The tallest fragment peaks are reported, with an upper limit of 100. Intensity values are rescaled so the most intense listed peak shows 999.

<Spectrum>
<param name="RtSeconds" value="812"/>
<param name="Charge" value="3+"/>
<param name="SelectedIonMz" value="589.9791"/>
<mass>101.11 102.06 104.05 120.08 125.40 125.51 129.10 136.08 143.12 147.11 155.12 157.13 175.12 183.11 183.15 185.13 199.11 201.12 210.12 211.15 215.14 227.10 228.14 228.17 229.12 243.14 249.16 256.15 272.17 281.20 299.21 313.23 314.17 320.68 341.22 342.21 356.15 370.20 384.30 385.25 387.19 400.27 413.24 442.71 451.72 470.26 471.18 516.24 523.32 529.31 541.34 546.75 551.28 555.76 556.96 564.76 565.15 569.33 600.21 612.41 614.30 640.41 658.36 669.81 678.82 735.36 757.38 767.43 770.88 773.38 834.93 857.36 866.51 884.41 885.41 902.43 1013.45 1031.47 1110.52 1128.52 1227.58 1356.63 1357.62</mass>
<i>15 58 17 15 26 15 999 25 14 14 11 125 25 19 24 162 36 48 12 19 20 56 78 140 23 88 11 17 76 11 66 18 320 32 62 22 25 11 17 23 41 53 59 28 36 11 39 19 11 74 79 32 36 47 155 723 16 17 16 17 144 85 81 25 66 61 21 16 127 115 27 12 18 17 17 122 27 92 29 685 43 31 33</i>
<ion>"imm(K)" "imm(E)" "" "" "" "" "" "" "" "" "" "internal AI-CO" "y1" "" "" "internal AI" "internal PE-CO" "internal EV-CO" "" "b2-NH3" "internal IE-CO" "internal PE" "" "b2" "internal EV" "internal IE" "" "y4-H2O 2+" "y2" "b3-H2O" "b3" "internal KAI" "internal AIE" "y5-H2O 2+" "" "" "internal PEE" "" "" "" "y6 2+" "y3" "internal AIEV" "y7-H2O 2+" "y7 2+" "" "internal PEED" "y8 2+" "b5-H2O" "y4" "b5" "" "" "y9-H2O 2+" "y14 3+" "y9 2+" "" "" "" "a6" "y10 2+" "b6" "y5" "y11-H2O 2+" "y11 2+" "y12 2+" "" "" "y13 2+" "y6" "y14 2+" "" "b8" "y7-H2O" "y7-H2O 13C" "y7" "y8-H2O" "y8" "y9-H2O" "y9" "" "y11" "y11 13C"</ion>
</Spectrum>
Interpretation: VKAIEVPEEDEEKPR (prob. 0.99)
PTMs: none; Molecular formula: C76H126N20O28; Calculated mass: 1766.9050 Da; Bond coverage: 14 of 14; Protein: Putative adenylylsulfate reductase-associated electron transfer protein QmoB (SAMN02745219_03060, A0A1M6L585); Residues: 589-603; Observed mass: 1766.915 Da; Specificity: one end was not made by the enzyme; Order not shown by the fragments: none

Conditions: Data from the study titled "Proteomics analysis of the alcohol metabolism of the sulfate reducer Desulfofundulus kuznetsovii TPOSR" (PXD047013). Organism of origin: Desulfofundulus sp. TPOSR. Digested with trypsin. Mass spectrometer Orbitrap Exploris 480, fragmentation HCD.